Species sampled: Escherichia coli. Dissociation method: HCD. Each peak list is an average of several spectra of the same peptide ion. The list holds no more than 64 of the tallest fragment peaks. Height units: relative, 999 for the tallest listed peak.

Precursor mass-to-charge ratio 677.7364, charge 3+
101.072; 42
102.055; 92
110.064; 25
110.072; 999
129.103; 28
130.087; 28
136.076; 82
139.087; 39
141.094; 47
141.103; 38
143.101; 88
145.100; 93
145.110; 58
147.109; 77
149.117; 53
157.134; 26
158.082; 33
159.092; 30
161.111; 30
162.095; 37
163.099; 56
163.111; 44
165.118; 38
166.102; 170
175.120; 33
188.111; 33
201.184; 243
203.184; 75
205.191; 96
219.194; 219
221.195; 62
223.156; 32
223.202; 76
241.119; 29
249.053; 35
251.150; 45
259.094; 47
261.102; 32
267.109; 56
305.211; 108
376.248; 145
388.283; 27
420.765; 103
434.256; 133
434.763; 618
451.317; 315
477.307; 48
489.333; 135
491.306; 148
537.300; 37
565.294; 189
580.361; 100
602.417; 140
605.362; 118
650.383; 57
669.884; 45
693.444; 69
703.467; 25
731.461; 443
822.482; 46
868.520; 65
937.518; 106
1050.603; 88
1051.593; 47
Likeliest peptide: (+304.21)-ALLEHLIDELEK(+304.21)
ID confidence: almost certain
PTMs: an iTRAQ 8-plex tag on the N-terminus and an iTRAQ 8-plex tag on K12 | Calculated mass: 2030.1873 Da | Explained intensity: 59% | Bond coverage: 11 of 11 | From protein: [Ribosomal protein bS18]-alanine N-acetyltransferase (rimI, P0A944) | Protein positions: 83-94 | Order taken from the database: none
Identified fragments: 451.317 is y1; 580.361 is y2; 693.444 is y3; 822.482 is y4; 937.518 is y5; 1050.603 is y6; 376.248 is b1; 489.333 is b2; 602.417 is b3; 731.461 is b4; 868.520 is b5; 434.763 is b5++; 491.306 is b6++; 605.362 is b8++; 669.884 is b9++; 703.467 is a4; 223.156 is int(HL-CO); 251.150 is int(HL); 267.109 is int(EH); 102.055 is Imm-E; 110.072 is Imm-H; 305.211 is cleaved tag; 1051.593 is y6 M+1